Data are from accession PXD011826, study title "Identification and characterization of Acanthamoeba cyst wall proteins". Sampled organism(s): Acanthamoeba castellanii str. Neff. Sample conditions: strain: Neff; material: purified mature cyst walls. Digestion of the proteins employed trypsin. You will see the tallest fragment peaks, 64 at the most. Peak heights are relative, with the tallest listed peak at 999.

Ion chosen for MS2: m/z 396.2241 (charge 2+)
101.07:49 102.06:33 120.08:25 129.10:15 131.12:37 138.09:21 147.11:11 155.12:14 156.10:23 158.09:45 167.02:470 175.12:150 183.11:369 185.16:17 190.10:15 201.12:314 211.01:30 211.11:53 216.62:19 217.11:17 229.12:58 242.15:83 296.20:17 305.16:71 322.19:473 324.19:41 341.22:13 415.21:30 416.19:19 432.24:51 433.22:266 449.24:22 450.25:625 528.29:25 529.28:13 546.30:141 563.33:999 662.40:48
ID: VELGAFR (45%); alternatively EVLGAFR (40%)
The peaks leave doubt about the order of one residue pair.
Observed mass: 790.434 Da
Peak identities for the leading candidate: 102.06 [E immonium], 120.08 [F immonium], 158.09 [y1-NH3+], 175.12 [y1+], 201.12 [a2+], 211.11 [b2-H2O+], 217.11 [y4-NH3++], 229.12 [b2+], 242.15 [internal-LGA], 305.16 [y2-NH3+], 322.19 [y2+], 324.19 [b3-H2O+], 432.24 [y4-H2O+], 433.22 [y4-NH3+], 450.25 [y4+], 546.30 [y5-NH3+], 563.33 [y5+]